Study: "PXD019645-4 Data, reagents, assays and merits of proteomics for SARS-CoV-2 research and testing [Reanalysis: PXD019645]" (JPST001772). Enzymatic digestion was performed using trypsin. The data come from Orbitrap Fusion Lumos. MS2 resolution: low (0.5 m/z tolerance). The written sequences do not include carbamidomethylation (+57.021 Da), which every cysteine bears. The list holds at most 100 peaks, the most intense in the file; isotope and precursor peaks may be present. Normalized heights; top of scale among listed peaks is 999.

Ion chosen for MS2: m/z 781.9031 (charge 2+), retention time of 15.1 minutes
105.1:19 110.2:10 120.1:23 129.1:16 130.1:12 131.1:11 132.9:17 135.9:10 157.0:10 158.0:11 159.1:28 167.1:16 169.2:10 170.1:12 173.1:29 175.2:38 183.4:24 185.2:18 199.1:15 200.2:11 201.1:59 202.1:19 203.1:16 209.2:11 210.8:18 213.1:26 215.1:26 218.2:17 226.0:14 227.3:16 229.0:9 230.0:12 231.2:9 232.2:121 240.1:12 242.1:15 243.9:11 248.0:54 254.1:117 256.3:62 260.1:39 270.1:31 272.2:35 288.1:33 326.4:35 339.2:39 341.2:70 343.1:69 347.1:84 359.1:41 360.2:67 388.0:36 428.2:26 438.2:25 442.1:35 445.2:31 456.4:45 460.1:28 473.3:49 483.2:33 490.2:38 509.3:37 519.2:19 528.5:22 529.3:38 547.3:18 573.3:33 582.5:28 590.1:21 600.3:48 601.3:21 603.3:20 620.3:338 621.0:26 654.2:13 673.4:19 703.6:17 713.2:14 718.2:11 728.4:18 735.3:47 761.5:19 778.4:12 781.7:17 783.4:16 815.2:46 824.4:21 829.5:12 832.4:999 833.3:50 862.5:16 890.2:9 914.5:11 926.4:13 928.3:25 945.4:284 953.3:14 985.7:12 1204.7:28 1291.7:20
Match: ASLSCVLPDFLQGR - almost certain
Modified residues: only the fixed ones
Elemental formula: C68H111N19O21S
Mass error: -0.4 ppm
Intensity explained: 59%
Backbone bonds with an ion: 11 of 13
Observed mass: 1561.792 Da
Residues whose order the peaks leave open: A1-S2, C5-V6
Labelled peaks: 832.4 y7; 620.3 y5; 945.4 y8; 232.2 y2; 254.1 b3-H2O; 341.2 b4-H2O; 343.1 y3-NH3; 360.2 y3; 833.3 y7 iso1; 473.3 y4; 600.3 b6-H2O; 735.3 y6; 359.1 b4; 175.2 y1; 272.2 b3; 159.1 b2; 1204.7 y10; 215.1 y2-NH3; 120.1 Imm-F; 601.3 b6-H2O iso1; 1291.7 y11